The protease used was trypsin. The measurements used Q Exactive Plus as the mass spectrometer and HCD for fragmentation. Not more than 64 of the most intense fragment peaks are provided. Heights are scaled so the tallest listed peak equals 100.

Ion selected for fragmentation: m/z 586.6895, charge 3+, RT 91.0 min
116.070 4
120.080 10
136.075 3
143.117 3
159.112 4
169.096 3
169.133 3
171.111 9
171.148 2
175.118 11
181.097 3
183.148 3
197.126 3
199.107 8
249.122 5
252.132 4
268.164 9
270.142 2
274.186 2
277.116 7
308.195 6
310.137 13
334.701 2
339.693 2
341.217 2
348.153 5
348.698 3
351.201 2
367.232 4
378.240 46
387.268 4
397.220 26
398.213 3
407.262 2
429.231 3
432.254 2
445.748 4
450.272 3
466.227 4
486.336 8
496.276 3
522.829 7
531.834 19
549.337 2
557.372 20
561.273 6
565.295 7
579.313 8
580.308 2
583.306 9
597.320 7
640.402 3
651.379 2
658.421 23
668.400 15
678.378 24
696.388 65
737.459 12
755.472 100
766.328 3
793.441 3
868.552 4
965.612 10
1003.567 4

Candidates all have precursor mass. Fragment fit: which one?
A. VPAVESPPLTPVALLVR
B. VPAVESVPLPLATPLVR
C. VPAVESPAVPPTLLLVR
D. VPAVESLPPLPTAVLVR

D
Matched ions (b and y): 9 for A, 8 for B, 8 for C and 19 for D.

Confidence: 0.98
Marked peaks: 143.117 (internal-AV-CO) | 169.096 (internal-PA) | 169.133 (a2) | 171.111 (internal-AV) | 175.118 (y1) | 181.097 (internal-PT-H2O) | 197.126 (b2) | 199.107 (internal-PT) | 252.132 (internal-PTA-H2O) | 268.164 (b3) | 270.142 (internal-PTA) | 274.186 (y2) | 308.195 (internal-LPP) | 367.232 (b4) | 378.240 (y7++) | 387.268 (y3) | 429.231 (internal-VESL) | 486.336 (y4) | 496.276 (b5) | 522.829 (y10-H2O++) | 531.834 (y10++) | 557.372 (y5) | 565.295 (b6-H2O) | 583.306 (b6) | 597.320 (internal-PAVESL) | 658.421 (y6) | 678.378 (b7-H2O) | 696.388 (b7) | 737.459 (y7-H2O) | 755.472 (y7) | 793.441 (b8) | 868.552 (y8) | 965.612 (y9) | 1003.567 (b10)